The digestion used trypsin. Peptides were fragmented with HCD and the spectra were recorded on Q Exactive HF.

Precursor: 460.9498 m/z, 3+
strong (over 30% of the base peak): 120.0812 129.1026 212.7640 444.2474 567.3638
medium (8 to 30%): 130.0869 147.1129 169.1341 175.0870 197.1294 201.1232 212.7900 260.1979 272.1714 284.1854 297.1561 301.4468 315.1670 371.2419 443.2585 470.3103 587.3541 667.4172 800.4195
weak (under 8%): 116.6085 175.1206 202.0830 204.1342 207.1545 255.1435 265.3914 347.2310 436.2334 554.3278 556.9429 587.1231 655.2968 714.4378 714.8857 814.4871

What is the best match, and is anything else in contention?
NLKPTIFPVVPR (0.99)

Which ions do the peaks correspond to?
175.1206	y1+
272.1714	y2+
371.2419	y3+
470.3103	y4+
567.3638	y5+
284.1854	y5++
714.4378	y6+
554.3278	b5+
667.4172	b6+
814.4871	b7+
255.1435	y2-NH3+
169.1341	int(PV-CO)
197.1294	int(PV)
120.0812	immonium F

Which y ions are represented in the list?
y1, y2, y3, y4, y5 and y6.